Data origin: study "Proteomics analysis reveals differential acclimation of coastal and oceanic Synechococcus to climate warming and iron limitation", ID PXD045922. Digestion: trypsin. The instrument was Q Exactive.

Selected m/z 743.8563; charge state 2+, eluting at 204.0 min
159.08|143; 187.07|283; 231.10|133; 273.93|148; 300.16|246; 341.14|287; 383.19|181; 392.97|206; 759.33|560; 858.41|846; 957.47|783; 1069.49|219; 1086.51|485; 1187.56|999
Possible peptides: unassigned